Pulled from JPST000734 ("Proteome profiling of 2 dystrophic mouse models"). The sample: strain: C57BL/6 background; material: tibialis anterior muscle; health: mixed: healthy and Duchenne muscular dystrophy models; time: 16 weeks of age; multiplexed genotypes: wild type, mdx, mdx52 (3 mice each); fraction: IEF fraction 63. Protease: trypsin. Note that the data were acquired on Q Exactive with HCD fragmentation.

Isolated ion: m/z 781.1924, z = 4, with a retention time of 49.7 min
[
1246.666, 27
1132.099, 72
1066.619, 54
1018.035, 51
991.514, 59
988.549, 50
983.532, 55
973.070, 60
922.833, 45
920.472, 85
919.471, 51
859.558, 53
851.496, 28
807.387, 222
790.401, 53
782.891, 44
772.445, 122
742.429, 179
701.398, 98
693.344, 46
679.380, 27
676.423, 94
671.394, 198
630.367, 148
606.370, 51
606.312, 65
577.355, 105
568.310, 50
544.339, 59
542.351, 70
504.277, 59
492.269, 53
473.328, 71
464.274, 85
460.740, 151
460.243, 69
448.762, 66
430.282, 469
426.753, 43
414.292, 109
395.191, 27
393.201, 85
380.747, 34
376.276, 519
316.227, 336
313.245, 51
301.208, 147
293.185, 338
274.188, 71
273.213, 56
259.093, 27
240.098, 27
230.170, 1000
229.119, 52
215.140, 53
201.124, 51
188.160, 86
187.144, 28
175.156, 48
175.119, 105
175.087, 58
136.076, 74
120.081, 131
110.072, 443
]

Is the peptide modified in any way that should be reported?
Yes, namely a TMT 6/10/11-plex tag on the N-terminus, dioxidation on M1, a TMT 6/10/11-plex tag on K13 and a TMT 6/10/11-plex tag on K21.

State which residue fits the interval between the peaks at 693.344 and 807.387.
Measured gap 114.043 versus residue mass 114.043: a match to asparagine (N).

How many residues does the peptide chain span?
Residue count: 21.

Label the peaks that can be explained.
y1 at 376.28, y3 2+ at 316.23, y4 2+ at 380.75, y5 at 859.56, y5 2+ at 430.28, y7 2+ at 544.34, y12 2+ at 973.07, b1 at 393.20, b2 at 492.27, b3 at 606.31, b4 at 693.34, b5 at 807.39, b6 at 920.47, b7 at 991.51, b14 2+ at 1018.04, b16 2+ at 1132.10, a2 at 464.27, cleaved tag at 230.17

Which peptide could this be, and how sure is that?
* [TMT6plex]-M[Dioxidation]VNSNLASVEELK[TMT6plex]EIDVEVRK[TMT6plex] (0.90)

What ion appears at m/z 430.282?
The ion observed at m/z 430.282 is y5 2+. It represents the last 5 residues (VEVRK), charge 2+.

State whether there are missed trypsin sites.
Yes, 2; the enzyme did not cut after K13 and R20.

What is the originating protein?
Pyruvate dehydrogenase E1 component subunit alpha, somatic form, mitochondrial (Pdha1, P35486), residues 324 to 344.